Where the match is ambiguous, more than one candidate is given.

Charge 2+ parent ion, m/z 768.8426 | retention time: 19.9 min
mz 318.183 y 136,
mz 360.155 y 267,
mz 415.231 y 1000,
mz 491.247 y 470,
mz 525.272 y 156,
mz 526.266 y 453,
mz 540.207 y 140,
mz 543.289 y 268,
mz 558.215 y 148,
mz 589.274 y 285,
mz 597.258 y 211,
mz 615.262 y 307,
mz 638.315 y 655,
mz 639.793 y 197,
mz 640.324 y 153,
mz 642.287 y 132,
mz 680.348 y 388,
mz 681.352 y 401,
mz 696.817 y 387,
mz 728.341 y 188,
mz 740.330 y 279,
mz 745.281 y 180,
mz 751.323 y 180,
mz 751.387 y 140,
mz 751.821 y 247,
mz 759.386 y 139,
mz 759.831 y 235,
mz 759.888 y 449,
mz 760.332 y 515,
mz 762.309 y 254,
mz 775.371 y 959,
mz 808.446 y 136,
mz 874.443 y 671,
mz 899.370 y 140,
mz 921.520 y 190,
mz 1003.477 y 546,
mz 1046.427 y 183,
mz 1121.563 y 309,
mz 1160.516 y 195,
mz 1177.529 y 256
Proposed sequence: GSNTC(+71.04)EVHFENTK (confidence 0.99)
Mods: propionamide on C5; Formula: C63H97N19O24S; Mass error: +2.1 ppm; Bonds covered: 9 of 12; Protein: Complex I assembly factor ACAD9, mitochondrial (ACAD9, Q9H845); Position in protein: 267-279; Taxon: Homo sapiens
Fragment ions: y6 at 775.371, y7 at 874.443, y5 at 638.315, y8 at 1003.477, precursor-17^2 at 760.332, y4 at 491.247, y11^2 at 696.817, y9^2 at 589.274, y12^2 at 740.330, b4 at 360.155, y9 at 1177.529, b7 at 762.309, precursor-18^2 at 759.831, y10^2 at 639.793, y9-17 at 1160.516, b9 at 1046.427, b7-17 at 745.281, b8 at 899.370

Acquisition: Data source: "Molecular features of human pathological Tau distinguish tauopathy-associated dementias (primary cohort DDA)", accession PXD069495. The biological source of the sample is Homo sapiens. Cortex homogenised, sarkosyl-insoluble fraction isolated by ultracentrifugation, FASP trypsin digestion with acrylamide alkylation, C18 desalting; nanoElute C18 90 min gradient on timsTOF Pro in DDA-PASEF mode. Conditions of this sample: material: cerebral cortex; clinical group: Alzheimer disease; extract: sarkosyl-insoluble fraction. Protease used: trypsin. Instrument | timsTOF Pro.